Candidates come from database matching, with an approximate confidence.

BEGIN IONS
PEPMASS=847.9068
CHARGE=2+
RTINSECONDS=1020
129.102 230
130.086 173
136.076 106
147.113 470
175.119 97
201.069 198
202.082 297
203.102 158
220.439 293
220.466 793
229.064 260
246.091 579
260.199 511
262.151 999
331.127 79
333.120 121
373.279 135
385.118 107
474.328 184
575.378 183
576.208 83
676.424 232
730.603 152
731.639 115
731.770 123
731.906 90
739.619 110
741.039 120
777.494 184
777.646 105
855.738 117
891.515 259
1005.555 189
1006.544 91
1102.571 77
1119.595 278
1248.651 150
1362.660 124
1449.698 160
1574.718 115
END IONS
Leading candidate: MNSNENNNTTTTIIK
How sure: 99%
Elemental formula: C67H115N21O28S | Theoretical neutral mass: 1693.7941 Da | Explained intensity: 56% | Bond coverage: 12 of 14 | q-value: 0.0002 | Source protein: histone acetyltransferase (PF3D7_0823300, Q8IB67) | Residues: 664-678 | Species: Plasmodium falciparum
Peak labels: 129.102 is y1-H2O, 130.086 is y1-NH3, 147.113 is y1, 202.082 is int(NS), 203.102 is int(TT), 229.064 is b2-NH3, 246.091 is b2, 260.199 is y2, 331.127 is int(SNE), 333.120 is b3, 373.279 is y3, 474.328 is y4, 575.378 is y5, 576.208 is b5, 676.424 is y6, 891.515 is y8, 1005.555 is y9, 1102.571 is y10-NH3, 1119.595 is y10, 1248.651 is y11, 1362.660 is y12, 1449.698 is y13

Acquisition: Source species: Plasmodium falciparum 3D7. Sample details: genotype: episomal PfRbx1-myc expression; treatment: Myc-Trap immunoprecipitation; extract: anti-Myc immunoprecipitate eluate. Proteins were proteolysed with trypsin. Which instrument and fragmentation? Q Exactive HF and HCD.